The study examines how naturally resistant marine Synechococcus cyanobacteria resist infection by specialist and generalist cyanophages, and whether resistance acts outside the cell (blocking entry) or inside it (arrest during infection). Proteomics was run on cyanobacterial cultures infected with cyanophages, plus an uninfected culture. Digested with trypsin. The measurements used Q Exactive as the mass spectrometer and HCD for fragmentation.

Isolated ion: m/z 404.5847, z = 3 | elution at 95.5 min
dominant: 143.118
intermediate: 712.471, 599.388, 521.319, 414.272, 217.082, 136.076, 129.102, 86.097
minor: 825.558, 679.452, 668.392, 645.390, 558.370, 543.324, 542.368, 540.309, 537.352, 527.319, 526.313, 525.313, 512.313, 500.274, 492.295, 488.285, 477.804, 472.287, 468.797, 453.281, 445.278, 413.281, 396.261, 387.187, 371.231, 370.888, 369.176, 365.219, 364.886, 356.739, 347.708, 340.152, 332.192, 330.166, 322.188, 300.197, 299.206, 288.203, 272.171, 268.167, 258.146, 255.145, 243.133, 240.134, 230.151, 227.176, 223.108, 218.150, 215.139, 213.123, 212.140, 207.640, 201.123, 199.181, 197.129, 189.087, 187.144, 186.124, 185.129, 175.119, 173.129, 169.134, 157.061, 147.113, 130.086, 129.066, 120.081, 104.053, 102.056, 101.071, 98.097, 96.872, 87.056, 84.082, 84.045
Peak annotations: 147.113 y1 +K, 218.150 y2 +A, 414.272 y4 +PV, 207.640 y4^2+, 542.368 y5 +K, 599.388 y6 +G, 300.197 y6^2+, 712.471 y7 +L, 356.739 y7^2+, 825.558 y8 +L, 413.281 y8^2+, 477.804 y9^2+ +E, 521.319 y10^2+ +S, 258.146 b2 +(cam)-LS, 387.187 b3 +E, 500.274 b4 +L, 129.102 y1-H2O, 130.086 y1-NH3, 201.123 y2-NH3, 299.206 y3-H2O, 396.261 y4-H2O, 468.797 y9-H2O^2+, 512.313 y10-H2O^2+, 240.134 b2-H2O, 369.176 b3-H2O, 143.118 a1, 230.151 a2, 169.134 internal PV-CO, 186.124 internal GK, 189.087 internal SE-CO, 197.129 internal PV, 199.181 internal LL-CO, 215.139 internal EL-CO, 217.082 internal SE, 227.176 internal LL, 243.133 internal EL, 268.167 internal PVA, 330.166 internal SEL, 84.045 imm. E-H2O, 84.082 imm. K-NH3, 86.097 imm. L/I, 102.056 imm. E
Peptide matches:
1. (cam)-LSELLGKPVAK - 0.85
Modified residues: carbamidomethylation on the N-terminus | Formula: C55H98N14O16 | Calculated mass: 1210.7285 Da | Error: +3.1 ppm | Explained intensity: 73% | Bonds covered: 9 of 10 | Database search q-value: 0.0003 | Neutral mass: 1210.732 Da | Order not shown by the fragments: P8-V9